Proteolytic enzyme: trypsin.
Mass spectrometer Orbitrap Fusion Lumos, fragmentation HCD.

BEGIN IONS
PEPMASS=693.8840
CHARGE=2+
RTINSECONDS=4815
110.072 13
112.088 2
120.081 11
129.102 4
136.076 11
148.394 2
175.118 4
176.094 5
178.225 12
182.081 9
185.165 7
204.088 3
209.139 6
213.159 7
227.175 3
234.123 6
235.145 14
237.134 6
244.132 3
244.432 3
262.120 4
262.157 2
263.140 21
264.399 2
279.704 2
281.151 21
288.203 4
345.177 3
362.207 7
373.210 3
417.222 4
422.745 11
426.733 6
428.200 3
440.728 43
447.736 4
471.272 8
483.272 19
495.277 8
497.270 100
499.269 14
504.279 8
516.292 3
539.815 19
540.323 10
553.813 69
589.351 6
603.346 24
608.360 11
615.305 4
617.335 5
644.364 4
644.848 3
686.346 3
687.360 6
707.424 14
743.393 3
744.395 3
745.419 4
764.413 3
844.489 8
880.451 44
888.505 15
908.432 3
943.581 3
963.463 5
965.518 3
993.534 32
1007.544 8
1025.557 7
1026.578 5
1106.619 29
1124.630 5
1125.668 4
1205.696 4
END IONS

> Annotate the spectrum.
182.081: y1 +Y, 281.151: y2 +V, 888.505: y7, 1025.557: y8 +H, 1124.630: y9 +V, 263.140: b2 +VY, 362.207: b3 +V, 499.269: b4 +H, 743.393: b6 +PF, 880.451: b7 +H, 440.728: b7(2+), 993.534: b8 +L, 497.270: b8(2+), 1106.619: b9 +L, 553.813: b9(2+), 1205.696: b10 +V, 603.346: b10(2+), 235.145: a2, 471.272: a4, 185.165: LV-CO internal, 209.139: VH-CO internal, 213.159: LV internal, 227.175: LL internal, 237.134: VH internal, 495.277: PFHL internal, 608.360: PFHLL internal, 707.424: PFHLLV internal, 110.072: imm H, 120.081: imm F, 136.076: imm Y

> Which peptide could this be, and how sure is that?
VYVHPFHLLVY (prob. 0.99)